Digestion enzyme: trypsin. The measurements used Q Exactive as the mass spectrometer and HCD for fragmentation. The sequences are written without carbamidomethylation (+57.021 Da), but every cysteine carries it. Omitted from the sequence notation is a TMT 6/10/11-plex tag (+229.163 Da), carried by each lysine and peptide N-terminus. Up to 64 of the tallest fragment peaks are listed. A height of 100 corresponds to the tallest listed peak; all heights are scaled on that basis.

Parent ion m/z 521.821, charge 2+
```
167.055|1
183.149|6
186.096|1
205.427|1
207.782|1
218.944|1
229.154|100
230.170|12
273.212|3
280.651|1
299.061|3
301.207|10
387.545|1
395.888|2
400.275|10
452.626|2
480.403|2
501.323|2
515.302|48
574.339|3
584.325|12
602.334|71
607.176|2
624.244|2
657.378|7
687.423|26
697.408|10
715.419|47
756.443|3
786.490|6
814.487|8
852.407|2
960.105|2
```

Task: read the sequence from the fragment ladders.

The precursor at m/z 521.821, charge 2+, has a neutral mass of 1041.627 Da.

b ions, from the N-terminus, starting at a proton (1.007):
b1 301.207: +300.200 = A with the terminal +229.16
b2 400.275: +99.068 = V
b3 515.302: +115.027 = D
b4 602.334: +87.032 = S
b5 715.419: +113.085 = L/I
b6 814.487: +99.068 = V
Going from the last b ion to the whole peptide (MH+ minus water): 210.14 = tentatively L/I + P, order unknown

These steps get as far as AVDSLV(210.14 Da), leaving the gaps open. L stands for leucine or isoleucine, which have the same mass.

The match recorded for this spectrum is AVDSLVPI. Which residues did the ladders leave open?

The gap of 210.14 is PI, calculated 210.137.
Its calculated mass is 1041.627 Da, and the precursor gives 1041.627.

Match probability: 99%
Explained peaks:
229.154	y2+
602.334	b4+
515.302	b3+
715.419	b5+
687.423	a5+
584.325	b4-H2O+
230.170	whole tag
301.207	b1+
400.275	b2+
697.408	b5-H2O+
814.487	b6+
786.490	a6+
574.339	a4+
273.212	a1+